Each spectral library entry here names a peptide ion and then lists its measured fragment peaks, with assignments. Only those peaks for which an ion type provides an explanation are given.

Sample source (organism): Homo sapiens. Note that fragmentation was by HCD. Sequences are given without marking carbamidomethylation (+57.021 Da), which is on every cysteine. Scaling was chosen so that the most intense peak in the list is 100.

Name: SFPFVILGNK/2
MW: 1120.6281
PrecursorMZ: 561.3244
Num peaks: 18
120.081 51 imm F
129.102 37 y1-18
130.087 25 y1-17
147.113 36 y1
207.113 100 a2
213.159 8 int(VI)
217.134 37 int(FP-28)
235.109 6 b2
245.129 35 int(FP)
261.157 6 y2
318.178 8 y3
344.197 20 int(PFV)
431.263 10 y4
444.272 76 y8^2+
544.346 25 y5
643.418 35 y6
790.487 32 y7
887.532 58 y8
Confidence: very high

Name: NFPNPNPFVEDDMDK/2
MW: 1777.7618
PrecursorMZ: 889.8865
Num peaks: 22
120.081 41 imm F
129.102 10 y1-18
147.113 10 y1
234.124 100 a2
262.117 8 b2
359.173 7 b3
393.179 7 y3
423.198 11 int(PNPN)
548.235 10 y9^2+
570.267 7 b5
623.228 13 y5
653.784 34 y11^2+
752.271 37 y6
759.330 34 y13^2+
851.340 13 y7
1095.469 98 y9
1209.488 7 y10
1306.560 89 y11
1307.561 91 y11 isotope
1420.583 10 y12
1517.645 33 b13
1518.643 34 b13 isotope
Confidence: very high